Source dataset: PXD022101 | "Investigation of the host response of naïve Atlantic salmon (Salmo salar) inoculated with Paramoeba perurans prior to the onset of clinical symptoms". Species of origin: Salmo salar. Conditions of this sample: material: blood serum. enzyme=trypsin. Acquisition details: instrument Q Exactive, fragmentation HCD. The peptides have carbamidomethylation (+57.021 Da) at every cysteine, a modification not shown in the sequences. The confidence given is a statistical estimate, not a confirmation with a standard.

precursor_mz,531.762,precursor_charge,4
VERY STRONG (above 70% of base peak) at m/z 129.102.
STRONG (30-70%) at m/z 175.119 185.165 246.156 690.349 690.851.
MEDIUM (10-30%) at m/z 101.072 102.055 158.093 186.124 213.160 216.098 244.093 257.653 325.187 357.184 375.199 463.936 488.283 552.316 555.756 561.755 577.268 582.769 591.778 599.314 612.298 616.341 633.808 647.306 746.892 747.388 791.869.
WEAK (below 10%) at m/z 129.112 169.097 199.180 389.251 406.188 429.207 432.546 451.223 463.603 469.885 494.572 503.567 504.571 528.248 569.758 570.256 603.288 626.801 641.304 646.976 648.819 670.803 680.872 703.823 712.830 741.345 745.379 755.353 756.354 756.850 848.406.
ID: GKNEIASEISALQEQLEAR + a calcium ion in place of two protons (+37.947 Da) (site open)
Assignment confidence: 90%
Not ruled out: none in contention
Neutral mass: 2123.019 Da
Peak labels: y1 (175.119); y2 (246.156); y3 (375.199); y4 (488.283); y5 (616.341); y6 (745.379); y12^2+ (712.830); y13^2+ (756.354); y14^2+ (791.869); y15^2+ (848.406); b2 (186.124); b4 (429.207); b11^2+ (569.758); y1-NH3 (158.093); y3-H2O (357.184); y5-NH3 (599.314); y12-H2O^2+ (703.823); b2-NH3 (169.097); immonium Q (101.072); immonium E (102.055); immonium R (129.112); b11^2+ M+1 (570.256); y13^2+ M+1 (756.850)